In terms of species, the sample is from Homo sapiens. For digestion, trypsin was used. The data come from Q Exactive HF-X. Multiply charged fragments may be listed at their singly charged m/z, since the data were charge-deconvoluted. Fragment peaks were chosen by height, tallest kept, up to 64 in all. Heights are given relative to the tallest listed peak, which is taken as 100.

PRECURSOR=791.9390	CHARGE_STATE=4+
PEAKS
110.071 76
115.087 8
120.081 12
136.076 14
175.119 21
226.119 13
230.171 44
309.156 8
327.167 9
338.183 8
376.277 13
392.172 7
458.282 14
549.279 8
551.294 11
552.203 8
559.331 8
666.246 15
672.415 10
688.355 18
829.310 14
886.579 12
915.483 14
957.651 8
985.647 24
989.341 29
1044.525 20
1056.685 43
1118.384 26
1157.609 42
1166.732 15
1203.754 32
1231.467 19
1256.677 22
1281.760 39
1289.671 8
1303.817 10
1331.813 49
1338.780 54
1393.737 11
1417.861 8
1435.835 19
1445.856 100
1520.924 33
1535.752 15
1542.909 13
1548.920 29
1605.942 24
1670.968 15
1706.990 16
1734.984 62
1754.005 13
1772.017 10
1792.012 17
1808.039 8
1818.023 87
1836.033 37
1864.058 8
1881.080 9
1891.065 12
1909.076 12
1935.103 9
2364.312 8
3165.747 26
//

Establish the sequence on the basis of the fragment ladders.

The precursor's neutral mass is 3163.727 Da, given m/z 791.9390 and charge 4+.

The y series goes from the C-terminus, and its starting value is water plus a proton (19.018):
y1 175.119: +156.101 = R
y2 338.183: +163.064 = Y
y 551.294: +213.111 = a gap (could be G + R, or N + V, in either order)
y 688.355: +137.061 = H
y 915.483: +227.128 = a gap (could be A + R, or L/I + N, or Q + V, in either order)
y 1044.525: +129.042 = E
y 1157.609: +113.084 = L/I
y 1256.677: +99.068 = V
y 1393.737: +137.060 = H
From the final y ion to the whole peptide (MH+): 1771.00 = a stretch that the mass alone does not identify

b ladder from the N-terminus, baseline proton = 1.007:
b2 458.282: +457.275 = a gap (could be D + L/I, or E + V, or M + P, after taking off the terminal +229.16, in either order)
b4 886.579: +428.297 = a gap (could be A + K(+229.16), in either order)
b5 985.647: +99.068 = V
b6 1056.685: +71.038 = A
b7 1203.754: +147.069 = F
b8 1331.813: +128.059 = Q
b9 1445.856: +114.043 = N
b10 1542.909: +97.053 = P
b11 1670.968: +128.059 = Q
b12 1772.017: +101.049 = T
b13 1909.076: +137.059 = H
b 2364.312: +455.236 = a stretch that the mass alone does not identify

The complement of y 915.483 lies 114.05 from b 2364.312: N
The complement of y 688.355 lies 113.07 from b 2364.312: L/I

So far the sequence reads <457.275><428.297>VAFQNPQTHVLENLH<213.111>YR, with masses in place of the unread parts. Mass does not tell L from I, so L stands for either.

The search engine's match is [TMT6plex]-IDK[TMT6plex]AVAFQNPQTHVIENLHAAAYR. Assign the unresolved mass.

457.275: [TMT6plex]-ID, 457.274 by calculation
428.297: K[TMT6plex]A, 428.295 by calculation
213.111: AAA, 213.111 by calculation
The whole peptide comes to 3163.730 Da, against 3163.727 measured.

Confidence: very high
Ions assigned:
110.071: immonium H
120.081: immonium F
136.076: immonium Y
175.119: y1
226.119: int. PQ
230.171: tag ion
309.156: int. PQT-H2O
327.167: int. PQT
338.183: y2
458.282: b2
551.294: y5
688.355: y6
886.579: b4
915.483: y8
957.651: a5
985.647: b5
1044.525: y9
1056.685: b6
1157.609: y10
1203.754: b7
1256.677: y11
1303.817: a8
1331.813: b8
1393.737: y12
1417.861: a9
1445.856: b9
1542.909: b10
1670.968: b11
1754.005: b12-H2O
1772.017: b12
1881.080: a13
1891.065: b13-H2O
1909.076: b13
2364.312: b17